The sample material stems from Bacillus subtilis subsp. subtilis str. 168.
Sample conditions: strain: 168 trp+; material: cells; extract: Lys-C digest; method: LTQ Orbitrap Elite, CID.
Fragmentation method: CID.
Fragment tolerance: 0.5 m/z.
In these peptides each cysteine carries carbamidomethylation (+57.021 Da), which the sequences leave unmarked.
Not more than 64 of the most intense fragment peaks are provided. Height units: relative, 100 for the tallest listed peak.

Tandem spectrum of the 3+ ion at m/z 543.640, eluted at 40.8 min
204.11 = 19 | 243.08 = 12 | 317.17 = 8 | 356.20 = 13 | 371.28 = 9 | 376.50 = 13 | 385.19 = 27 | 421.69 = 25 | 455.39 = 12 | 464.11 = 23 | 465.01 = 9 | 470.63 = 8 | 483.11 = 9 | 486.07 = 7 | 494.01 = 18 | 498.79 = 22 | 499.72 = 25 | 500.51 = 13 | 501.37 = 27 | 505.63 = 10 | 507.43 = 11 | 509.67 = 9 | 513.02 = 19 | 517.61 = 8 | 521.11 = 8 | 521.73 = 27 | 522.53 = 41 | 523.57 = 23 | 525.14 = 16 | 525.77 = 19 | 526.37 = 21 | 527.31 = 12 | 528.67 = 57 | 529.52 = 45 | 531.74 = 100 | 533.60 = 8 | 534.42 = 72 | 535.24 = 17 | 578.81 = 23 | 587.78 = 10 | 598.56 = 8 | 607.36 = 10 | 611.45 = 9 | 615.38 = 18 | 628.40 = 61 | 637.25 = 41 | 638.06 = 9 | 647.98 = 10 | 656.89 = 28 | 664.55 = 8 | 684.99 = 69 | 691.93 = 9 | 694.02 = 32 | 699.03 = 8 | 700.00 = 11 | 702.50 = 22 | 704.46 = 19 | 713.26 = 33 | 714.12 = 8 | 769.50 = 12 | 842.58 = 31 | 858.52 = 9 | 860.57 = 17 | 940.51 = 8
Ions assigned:
534.42 → b12-H2O 2+
637.25 → y13 2+
713.26 → b15 2+
694.02 → y14 2+
656.89 → b14 2+
385.19 → b8 2+
464.11 → b10 2+
702.50 → y7
526.37 → y5-H2O
204.11 → y2
615.38 → y6
860.57 → y9
356.20 → b4
769.50 → b8
455.39 → b5 or b10-H2O 2+
243.08 → b3
647.98 → b14-H2O 2+
587.78 → y12 2+
607.36 → b13 2+
509.67 → y11 2+
611.45 → b6
317.17 → y3
Putative peptide: GGQLVRSAGTSAQVLGK (firm)
Formula: C68H121N23O23 | Calculated monoisotopic mass: 1627.9006 Da | Matched intensity: 34% | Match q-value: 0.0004 | Protein match: Large ribosomal subunit protein uL2 (rplB, P42919) | Protein's organism: Bacillus subtilis